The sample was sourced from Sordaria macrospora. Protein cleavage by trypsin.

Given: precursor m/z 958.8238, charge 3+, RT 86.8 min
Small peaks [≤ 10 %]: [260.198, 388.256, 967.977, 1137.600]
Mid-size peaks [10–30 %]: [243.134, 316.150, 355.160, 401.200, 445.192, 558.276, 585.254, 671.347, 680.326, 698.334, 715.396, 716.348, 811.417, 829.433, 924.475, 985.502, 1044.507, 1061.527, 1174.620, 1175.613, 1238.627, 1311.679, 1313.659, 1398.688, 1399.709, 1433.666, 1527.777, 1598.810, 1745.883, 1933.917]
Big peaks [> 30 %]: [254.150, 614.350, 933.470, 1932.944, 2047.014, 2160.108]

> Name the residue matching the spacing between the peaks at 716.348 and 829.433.
For a gap of 113.085, the match is leucine or isoleucine (L/I), with residue mass 113.084.

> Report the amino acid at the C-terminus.
K = lysine.

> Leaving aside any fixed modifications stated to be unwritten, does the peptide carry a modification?
The answer is no.

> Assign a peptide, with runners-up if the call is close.
GTLESDLILSTFAQSHLQSMTPEQLK, 99%

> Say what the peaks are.
260.20: y2; 388.26: y3; 614.35: y5; 715.40: y6; 933.47: y8; 1061.53: y9; 1174.62: y10; 1311.68: y11; 1398.69: y12; 1932.94: y17; 401.20: b4; 716.35: b7; 829.43: b8; 1044.51: y9-NH3; 254.15: b3-H2O; 585.25: b6-H2O; 698.33: b7-H2O; 811.42: b8-H2O; 243.13: int LE; 316.15: int SDL; 355.16: int PEQ; 445.19: int LESD

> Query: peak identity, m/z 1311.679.
Identity of m/z 1311.679: y11 - the last 11 residues (HLQSMTPEQLK), charge 1+.